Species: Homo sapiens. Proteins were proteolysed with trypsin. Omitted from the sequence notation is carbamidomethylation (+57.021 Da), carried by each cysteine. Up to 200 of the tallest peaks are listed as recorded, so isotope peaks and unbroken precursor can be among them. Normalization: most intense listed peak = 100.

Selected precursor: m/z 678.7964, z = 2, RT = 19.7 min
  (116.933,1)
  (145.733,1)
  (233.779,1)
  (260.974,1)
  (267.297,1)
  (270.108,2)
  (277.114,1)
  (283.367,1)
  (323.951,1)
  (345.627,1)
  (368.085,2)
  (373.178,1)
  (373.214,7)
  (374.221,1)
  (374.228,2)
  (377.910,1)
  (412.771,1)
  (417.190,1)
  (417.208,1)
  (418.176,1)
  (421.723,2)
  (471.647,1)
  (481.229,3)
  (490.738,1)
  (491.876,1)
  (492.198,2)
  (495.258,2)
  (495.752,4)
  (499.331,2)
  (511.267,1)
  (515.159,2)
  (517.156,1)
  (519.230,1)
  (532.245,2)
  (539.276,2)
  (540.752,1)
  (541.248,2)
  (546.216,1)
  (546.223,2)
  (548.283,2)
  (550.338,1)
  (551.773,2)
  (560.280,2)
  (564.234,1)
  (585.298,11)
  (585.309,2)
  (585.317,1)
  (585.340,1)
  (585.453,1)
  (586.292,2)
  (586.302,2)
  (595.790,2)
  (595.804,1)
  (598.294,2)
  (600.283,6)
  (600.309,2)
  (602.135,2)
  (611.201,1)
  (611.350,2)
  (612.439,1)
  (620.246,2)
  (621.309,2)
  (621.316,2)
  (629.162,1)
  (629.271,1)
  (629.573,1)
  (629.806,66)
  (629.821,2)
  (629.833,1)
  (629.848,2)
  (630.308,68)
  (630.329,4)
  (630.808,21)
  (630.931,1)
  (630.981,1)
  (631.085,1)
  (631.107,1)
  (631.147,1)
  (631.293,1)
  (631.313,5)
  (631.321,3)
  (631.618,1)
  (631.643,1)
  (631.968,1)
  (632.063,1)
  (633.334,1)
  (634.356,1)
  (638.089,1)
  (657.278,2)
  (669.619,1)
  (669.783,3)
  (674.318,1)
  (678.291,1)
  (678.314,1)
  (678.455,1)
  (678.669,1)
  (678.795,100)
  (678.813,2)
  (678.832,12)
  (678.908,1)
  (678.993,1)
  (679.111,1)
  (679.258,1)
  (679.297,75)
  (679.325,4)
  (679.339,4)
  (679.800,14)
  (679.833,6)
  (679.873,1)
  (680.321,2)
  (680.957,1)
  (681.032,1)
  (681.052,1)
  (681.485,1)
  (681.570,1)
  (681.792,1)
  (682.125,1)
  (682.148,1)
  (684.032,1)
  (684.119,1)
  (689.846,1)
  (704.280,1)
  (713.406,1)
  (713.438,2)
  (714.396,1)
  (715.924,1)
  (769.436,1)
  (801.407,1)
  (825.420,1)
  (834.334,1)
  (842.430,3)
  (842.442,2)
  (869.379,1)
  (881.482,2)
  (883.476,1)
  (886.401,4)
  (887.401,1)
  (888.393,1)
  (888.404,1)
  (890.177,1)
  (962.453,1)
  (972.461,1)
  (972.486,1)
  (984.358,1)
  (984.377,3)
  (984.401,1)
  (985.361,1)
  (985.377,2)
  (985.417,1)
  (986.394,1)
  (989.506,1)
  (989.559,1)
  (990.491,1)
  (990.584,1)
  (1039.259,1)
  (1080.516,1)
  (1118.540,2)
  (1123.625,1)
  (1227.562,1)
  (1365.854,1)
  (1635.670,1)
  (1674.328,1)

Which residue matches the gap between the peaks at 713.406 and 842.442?
The peaks are 129.036 apart, matching glutamate (E) with residue mass 129.043.

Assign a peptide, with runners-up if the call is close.
S(ph)AEFEKPDPTR (firm, 99%)

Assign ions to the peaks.
270.108  b3-H3PO4+
368.085  b3+
373.214  y3+
374.221  y3+ isotope
421.723  y7++
495.258  y8++
515.159  b4+
546.216  b5-H3PO4+
585.298  y5+
586.292  y10-H2O++
629.806  parent-H3PO4++
669.783  parent-H2O++
674.318  b6-H3PO4+
678.795  parent++
713.406  y6+
825.420  y7-NH3+
842.442  y7+
886.401  b8-H3PO4+
887.401  b8-H3PO4+ isotope
888.404  b8-H3PO4+ 2nd isotope
972.486  y8-NH3+
984.377  b8+
985.377  b8+ isotope
989.506  y8+
1118.540  y9+

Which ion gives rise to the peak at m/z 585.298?
Ion: y5+. m/z: 585.298. Corresponds to the last 5 residues (PDPTR), charge 1+.